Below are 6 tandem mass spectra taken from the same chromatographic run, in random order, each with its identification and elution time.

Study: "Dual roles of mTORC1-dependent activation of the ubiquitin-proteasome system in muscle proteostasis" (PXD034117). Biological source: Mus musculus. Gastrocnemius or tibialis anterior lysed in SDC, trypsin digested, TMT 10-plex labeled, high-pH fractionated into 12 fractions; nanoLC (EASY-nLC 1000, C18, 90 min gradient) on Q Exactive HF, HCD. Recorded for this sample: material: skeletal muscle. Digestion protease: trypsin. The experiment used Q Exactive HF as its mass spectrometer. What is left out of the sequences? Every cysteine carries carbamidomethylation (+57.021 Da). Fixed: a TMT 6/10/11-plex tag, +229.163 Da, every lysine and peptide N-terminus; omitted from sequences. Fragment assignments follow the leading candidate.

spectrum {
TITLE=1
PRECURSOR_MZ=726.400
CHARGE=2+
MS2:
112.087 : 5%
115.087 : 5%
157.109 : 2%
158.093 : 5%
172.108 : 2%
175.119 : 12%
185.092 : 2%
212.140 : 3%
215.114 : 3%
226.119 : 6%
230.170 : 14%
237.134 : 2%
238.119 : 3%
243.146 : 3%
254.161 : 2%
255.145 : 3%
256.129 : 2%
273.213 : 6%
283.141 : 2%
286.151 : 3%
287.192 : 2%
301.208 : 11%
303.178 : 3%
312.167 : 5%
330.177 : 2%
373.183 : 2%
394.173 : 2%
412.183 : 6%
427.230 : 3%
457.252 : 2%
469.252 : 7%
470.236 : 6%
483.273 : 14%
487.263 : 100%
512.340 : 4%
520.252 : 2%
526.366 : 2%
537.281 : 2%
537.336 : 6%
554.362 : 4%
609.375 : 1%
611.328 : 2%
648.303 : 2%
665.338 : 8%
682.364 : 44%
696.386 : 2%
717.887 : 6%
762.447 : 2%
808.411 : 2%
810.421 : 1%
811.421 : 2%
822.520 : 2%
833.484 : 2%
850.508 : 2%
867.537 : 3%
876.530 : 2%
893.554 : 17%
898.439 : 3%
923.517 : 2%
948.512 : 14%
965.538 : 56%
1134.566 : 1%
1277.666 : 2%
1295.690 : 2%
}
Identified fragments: 175.119 y1 +R, 303.178 y3 +AG, 487.263 y5 +PS, 898.439 y9, 301.208 b1 +A, 554.362 b3 +PR, 850.508 b6 +PQA, 965.538 b7 +D, 483.273 b7++, 157.109 y1-H2O, 158.093 y1-NH3, 215.114 y2-NH3, 286.151 y3-NH3, 373.183 y4-NH3, 469.252 y5-H2O, 470.236 y5-NH3, 1134.566 y11-NH3, 537.336 b3-NH3, 762.447 b5-NH3, 833.484 b6-NH3, 948.512 b7-NH3, 273.213 a1, 526.366 a3, 822.520 a6, 717.887 precursor-NH3++, 185.092 internal PS, 226.119 internal PQ, 238.119 internal PSA-H2O, 254.161 internal PR, 256.129 internal PSA, 412.183 internal PQAD, 665.338 internal PRPQAD, 112.087 imm. R-NH3, 230.170 intact tag
Best match: APRPQADPSAGR (prob. 99%)
tR = 18.8 min

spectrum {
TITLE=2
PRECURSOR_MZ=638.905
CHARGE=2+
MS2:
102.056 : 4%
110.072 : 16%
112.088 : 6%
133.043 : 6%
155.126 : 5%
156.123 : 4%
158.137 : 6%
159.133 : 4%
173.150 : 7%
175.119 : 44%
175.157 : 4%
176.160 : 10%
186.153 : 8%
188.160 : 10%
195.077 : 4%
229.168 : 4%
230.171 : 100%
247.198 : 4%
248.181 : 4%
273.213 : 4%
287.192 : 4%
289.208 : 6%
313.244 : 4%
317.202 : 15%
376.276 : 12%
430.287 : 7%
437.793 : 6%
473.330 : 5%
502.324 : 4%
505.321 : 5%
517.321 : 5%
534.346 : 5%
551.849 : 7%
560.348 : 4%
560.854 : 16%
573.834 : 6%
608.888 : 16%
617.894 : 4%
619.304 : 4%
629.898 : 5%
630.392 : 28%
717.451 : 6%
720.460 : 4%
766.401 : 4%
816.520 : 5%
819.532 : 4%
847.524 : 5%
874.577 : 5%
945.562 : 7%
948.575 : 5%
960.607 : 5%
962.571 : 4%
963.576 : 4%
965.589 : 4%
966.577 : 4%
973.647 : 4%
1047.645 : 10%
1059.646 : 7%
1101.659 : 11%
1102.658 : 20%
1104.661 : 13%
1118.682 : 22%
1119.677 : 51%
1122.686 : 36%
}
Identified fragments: 175.119 y1 +R, 847.524 y5, 960.607 y6 +L, 317.202 b1 +S, 430.287 b2 +L, 517.321 b3 +S, 874.577 b4 +K, 437.793 b4++, 973.647 b5 +V, 551.849 b6++ +E, 289.208 a1, 629.898 precursor-H2O++, 630.392 precursor-NH3++, 102.056 imm. E, 112.088 imm. R-NH3, 230.171 intact tag
Best match: SLSKVER (prob. 98%)
tR = 24.0 min

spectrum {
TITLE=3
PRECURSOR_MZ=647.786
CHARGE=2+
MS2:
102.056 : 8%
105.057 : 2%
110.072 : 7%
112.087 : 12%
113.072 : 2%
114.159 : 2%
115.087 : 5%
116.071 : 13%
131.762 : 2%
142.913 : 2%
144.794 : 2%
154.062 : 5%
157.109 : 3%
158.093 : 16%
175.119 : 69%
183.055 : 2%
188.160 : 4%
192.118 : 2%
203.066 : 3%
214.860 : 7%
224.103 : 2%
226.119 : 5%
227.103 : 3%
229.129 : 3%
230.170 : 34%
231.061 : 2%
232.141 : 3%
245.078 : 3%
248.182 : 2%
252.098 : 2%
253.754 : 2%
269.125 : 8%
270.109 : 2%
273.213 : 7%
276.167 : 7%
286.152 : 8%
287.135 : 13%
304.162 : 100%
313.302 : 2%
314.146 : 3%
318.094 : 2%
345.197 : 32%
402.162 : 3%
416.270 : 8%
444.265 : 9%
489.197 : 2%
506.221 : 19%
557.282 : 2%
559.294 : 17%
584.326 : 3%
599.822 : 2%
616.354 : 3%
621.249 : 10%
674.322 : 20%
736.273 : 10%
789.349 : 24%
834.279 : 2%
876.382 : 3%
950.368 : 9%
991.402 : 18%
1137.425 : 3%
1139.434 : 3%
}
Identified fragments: 175.119 y1 +R, 304.162 y2 +E, 506.221 y4 +SD, 621.249 y5 +D, 736.273 y6 +D, 950.368 y8 +VD, 345.197 b1 +D, 444.265 b2 +V, 559.294 b3 +D, 674.322 b4 +D, 789.349 b5 +D, 876.382 b6 +S, 991.402 b7 +D, 157.109 y1-H2O, 158.093 y1-NH3, 286.152 y2-H2O, 287.135 y2-NH3, 402.162 y3-NH3, 489.197 y4-NH3, 834.279 y7-NH3, 416.270 a2, 203.066 internal DS, 231.061 internal DD, 245.078 internal DE, 318.094 internal DDS, 102.056 imm. E, 112.087 imm. R-NH3, 230.170 intact tag
Best match: DVDDDSDER (prob. 99%)
tR = 18.1 min

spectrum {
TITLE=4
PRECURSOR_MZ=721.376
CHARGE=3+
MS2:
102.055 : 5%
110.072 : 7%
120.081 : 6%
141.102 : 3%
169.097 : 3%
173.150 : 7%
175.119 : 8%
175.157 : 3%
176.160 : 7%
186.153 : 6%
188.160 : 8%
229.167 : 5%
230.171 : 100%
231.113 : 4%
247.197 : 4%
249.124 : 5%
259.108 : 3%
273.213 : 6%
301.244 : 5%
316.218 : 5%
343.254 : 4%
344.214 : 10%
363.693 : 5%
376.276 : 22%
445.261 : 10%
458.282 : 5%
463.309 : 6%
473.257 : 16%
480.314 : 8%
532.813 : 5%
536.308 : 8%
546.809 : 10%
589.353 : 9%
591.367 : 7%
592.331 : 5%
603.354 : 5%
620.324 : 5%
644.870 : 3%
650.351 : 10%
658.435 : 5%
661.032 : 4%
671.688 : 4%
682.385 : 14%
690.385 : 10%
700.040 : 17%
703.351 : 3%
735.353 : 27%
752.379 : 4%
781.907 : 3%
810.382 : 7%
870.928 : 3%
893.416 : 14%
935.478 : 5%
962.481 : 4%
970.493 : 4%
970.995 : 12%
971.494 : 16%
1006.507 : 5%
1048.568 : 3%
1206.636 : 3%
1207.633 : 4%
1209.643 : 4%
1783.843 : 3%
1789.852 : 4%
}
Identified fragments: 376.276 y1 +K, 536.308 y2 +C, 650.351 y3 +N, 810.382 y4 +C, 344.214 b1 +N, 473.257 b2 +E, 620.324 b3 +F, 735.353 b4 +D, 546.809 b5++ +K, 603.354 b6++ +L, 893.416 y5-CH4SO, 1006.507 y6-CH4SO, 316.218 a1, 445.261 a2, 592.331 a3, 700.040 precursor-CH4SO+++, 102.055 imm. E, 120.081 imm. F, 230.171 intact tag
Best match: NEFDKLM(ox)CNCK (prob. 99%)
tR = 45.7 min

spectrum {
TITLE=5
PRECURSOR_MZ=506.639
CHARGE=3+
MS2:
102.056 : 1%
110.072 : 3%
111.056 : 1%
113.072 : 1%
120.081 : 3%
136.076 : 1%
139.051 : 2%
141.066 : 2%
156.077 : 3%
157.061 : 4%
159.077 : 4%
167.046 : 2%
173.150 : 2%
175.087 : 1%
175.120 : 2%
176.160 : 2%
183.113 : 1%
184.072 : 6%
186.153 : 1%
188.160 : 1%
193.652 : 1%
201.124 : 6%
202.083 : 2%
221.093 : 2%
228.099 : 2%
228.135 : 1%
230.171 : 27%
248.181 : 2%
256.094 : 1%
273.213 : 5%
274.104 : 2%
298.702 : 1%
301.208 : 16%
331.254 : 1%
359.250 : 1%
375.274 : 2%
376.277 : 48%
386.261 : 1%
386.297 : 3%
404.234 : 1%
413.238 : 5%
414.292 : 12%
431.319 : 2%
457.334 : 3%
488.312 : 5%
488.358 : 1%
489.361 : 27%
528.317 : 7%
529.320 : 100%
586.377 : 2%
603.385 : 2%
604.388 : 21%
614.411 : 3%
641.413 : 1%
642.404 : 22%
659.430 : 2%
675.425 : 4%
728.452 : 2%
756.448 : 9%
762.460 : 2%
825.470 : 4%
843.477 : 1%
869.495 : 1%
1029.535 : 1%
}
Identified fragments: 376.277 y1 +K, 489.361 y2 +I, 604.388 y3 +D, 675.425 y4 +A, 762.460 y5 +S, 301.208 b1 +A, 414.292 b2 +I, 529.320 b3 +D, 642.404 b4 +I, 756.448 b5 +N, 843.477 b6 +S, 1029.535 b8 +AD, 359.250 y1-NH3, 586.377 y3-H2O, 825.470 b6-H2O, 273.213 a1, 386.297 a2, 614.411 a4, 728.452 a5, 141.066 internal SA-H2O, 159.077 internal SA, 184.072 internal NS-H2O, 202.083 internal NS, 228.135 internal IN, 256.094 internal SAD-H2O, 274.104 internal SAD, 230.171 intact tag
Best match: AIDINSADIK (prob. 99%)
tR = 54.5 min

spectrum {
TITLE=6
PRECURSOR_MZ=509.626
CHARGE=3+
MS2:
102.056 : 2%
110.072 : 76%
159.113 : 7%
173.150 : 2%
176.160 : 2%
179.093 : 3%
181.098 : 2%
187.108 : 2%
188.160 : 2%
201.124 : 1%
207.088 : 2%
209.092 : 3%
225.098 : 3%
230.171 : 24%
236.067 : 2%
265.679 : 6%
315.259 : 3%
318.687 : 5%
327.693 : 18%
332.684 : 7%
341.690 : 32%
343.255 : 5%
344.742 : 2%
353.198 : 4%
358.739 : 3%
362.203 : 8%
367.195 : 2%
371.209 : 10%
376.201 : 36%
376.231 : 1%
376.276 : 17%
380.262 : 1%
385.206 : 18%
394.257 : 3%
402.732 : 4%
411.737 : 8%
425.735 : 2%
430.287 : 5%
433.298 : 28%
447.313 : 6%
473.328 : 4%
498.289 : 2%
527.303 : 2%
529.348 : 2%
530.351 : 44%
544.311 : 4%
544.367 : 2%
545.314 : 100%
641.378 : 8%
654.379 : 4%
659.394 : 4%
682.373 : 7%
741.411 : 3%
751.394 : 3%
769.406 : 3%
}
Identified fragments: 376.276 y1 +K, 433.298 y2 +G, 530.351 y3 +P, 265.679 y3++, 659.394 y4 +E, 343.255 b1 +L, 430.287 b2 +S, 545.314 b3 +D, 682.373 b4 +H, 341.690 b4++, 769.406 b5 +S, 385.206 b5++, 641.378 y4-H2O, 527.303 b3-H2O, 332.684 b4-H2O++, 751.394 b5-H2O, 376.201 b5-H2O++, 425.735 b6-H2O++, 315.259 a1, 654.379 a4, 741.411 a5, 159.113 internal SV-CO, 187.108 internal SV, 207.088 internal HS-H2O, 225.098 internal HS, 102.056 imm. E, 110.072 imm. H, 230.171 intact tag
Best match: LSDHSVEPGK (prob. 99%)
tR = 27.6 min